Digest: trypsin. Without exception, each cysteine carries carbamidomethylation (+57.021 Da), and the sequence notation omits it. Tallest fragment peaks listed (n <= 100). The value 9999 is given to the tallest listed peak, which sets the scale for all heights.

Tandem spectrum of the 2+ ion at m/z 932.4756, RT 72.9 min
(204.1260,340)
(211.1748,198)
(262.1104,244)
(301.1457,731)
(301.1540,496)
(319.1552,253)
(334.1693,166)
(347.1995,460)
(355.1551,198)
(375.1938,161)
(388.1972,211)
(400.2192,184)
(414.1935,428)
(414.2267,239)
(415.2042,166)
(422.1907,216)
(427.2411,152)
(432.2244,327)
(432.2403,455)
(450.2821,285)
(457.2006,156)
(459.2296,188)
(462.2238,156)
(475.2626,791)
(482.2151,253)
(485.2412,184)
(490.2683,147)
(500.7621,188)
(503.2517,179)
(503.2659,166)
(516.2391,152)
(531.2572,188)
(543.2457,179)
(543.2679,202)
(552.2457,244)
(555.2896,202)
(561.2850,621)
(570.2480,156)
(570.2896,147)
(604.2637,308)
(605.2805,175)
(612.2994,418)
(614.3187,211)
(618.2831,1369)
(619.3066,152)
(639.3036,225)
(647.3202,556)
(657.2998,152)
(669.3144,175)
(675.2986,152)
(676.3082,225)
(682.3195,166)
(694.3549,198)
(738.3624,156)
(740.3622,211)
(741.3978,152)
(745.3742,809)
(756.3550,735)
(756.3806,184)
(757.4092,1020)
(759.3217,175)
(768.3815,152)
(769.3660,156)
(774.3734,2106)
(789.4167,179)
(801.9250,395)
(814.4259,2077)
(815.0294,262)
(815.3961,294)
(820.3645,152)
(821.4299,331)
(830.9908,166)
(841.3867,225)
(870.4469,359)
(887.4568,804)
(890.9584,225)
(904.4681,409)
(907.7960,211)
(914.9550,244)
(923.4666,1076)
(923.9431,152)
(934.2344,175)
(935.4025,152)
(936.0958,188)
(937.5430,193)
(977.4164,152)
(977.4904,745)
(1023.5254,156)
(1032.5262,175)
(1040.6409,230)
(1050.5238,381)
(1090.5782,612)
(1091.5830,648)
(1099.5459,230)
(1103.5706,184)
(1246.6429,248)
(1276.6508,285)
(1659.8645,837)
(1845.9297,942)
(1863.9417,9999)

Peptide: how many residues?
A total of 19 residues.

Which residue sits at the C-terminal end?
K, lysine.

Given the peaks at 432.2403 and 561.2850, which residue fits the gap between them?
Here the gap is 129.0447, a match for glutamate (E) with its residue mass of 129.0426.

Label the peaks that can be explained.
301.15: y3-H2O | 319.16: y3 | 375.19: b4 | 414.23: y4-H2O | 432.22: b5 | 432.24: y4 | 475.26: a6 | 485.24: b6-H2O | 503.27: b6 | 543.27: y5-H2O | 561.29: y5 | 618.28: b7 | 657.30: b8-H2O | 675.30: b8 | 745.37: y15^2 | 756.36: b9-H2O | 757.41: y7 | 774.37: b9 | 801.93: y16^2 | 814.43: y8 | 821.43: y17-H2O^2 | 887.46: b10 | 923.47: prec-H2O^2 | 923.94: prec-NH3^2 | 977.49: y9 | 1032.53: b11-H2O | 1050.52: b11 | 1090.58: y10 | 1091.58: y10+i | 1246.64: y12 | 1659.86: y17 | 1863.94: prec

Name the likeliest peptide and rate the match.
GFGLGADGVLYGPVEIDGK 99%

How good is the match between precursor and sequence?
Compared with the calculated m/z (932.4780), the error amounts to -2.6 ppm.

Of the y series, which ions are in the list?
y3, y4, y5, y7, y8, y9, y10, y12, y15, y16 and y17.

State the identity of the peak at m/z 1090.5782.
m/z: 1090.5782 | Ion: y10 | Description: the last 10 residues (LYGPVEIDGK), charge 1+